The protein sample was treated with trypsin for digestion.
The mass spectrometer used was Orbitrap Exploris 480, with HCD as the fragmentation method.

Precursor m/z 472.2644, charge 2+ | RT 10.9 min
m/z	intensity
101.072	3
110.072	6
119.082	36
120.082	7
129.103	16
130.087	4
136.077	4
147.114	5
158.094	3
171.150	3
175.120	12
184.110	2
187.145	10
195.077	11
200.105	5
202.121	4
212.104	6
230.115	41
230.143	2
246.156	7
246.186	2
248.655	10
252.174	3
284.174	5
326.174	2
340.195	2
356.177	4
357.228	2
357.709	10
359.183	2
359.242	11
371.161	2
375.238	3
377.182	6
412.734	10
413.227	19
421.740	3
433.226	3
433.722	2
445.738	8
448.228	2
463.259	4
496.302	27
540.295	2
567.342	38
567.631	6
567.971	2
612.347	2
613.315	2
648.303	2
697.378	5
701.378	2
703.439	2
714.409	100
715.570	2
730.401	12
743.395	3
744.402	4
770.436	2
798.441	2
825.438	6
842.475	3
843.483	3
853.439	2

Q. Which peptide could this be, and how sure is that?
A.
1) TQFAHLAR (secure)

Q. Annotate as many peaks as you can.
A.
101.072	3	Q immonium
110.072	6	H immonium
119.082	36	?
120.082	7	F immonium
129.103	16	?
130.087	4	?
136.077	4	?
147.114	5	?
158.094	3	y1-NH3
171.150	3	?
175.120	12	y1
184.110	2	?
187.145	10	?
195.077	11	?
200.105	5	?
202.121	4	a2
212.104	6	b2-H2O
230.115	41	b2
230.143	2	?
246.156	7	y2
246.186	2	?
248.655	10	y4++
252.174	3	?
284.174	5	y5++
326.174	2	?
340.195	2	?
356.177	4	internal-FAH
357.228	2	?
357.709	10	y6++
359.183	2	?
359.242	11	y3
371.161	2	?
375.238	3	?
377.182	6	b3
412.734	10	?
413.227	19	y7-NH3++
421.740	3	y7++
433.226	3	?
433.722	2	?
445.738	8	?
448.228	2	?
463.259	4	precursor-H2O++
496.302	27	y4
540.295	2	?
567.342	38	y5
567.631	6	?
567.971	2	?
612.347	2	?
613.315	2	?
648.303	2	?
697.378	5	y6-NH3
701.378	2	?
703.439	2	?
714.409	100	y6
715.570	2	?
730.401	12	?
743.395	3	?
744.402	4	?
770.436	2	?
798.441	2	?
825.438	6	y7-NH3
842.475	3	y7
843.483	3	?
853.439	2	?

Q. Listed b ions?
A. b2 and b3.